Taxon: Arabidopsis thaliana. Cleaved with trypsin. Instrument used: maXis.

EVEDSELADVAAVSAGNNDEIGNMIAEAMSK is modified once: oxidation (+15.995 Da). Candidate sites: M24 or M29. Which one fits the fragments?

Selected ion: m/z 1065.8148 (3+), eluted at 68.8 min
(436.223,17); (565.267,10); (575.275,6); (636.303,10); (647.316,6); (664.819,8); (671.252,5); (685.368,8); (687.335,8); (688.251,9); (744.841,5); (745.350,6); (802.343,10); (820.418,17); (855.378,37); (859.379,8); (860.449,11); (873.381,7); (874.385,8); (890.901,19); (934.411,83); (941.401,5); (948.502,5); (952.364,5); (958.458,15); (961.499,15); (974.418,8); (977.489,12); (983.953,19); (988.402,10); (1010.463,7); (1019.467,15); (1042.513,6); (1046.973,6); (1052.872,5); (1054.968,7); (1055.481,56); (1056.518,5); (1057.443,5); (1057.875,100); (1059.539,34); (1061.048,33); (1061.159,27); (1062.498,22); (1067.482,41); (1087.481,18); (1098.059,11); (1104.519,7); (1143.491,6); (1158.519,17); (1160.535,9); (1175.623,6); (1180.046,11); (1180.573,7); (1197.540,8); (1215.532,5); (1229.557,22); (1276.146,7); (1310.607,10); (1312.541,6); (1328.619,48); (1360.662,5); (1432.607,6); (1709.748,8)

site: M24 | peptide: EVEDSELADVAAVSAGNNDEIGNM(ox)IAEAMSK. On the basis of y4 at 436.223, y5 at 565.267 and y6 at 636.303, the site that fits is M24, not M29.

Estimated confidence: secure, 99%
Marked peaks:
mz,ion
436.223,y4
565.267,y5
636.303,y6
1010.463,y9
1067.482,y10
1180.573,y11
1709.748,y16
855.378,y16^2+
890.901,y17^2+
934.411,y18^2+
983.953,y19^2+
1019.467,y20^2+
1104.519,y22^2+
1197.540,y24^2+
802.343,b7
873.381,b8
988.402,b9
1087.481,b10
1158.519,b11
1229.557,b12
1328.619,b13
671.252,b6-18
1310.607,b13-18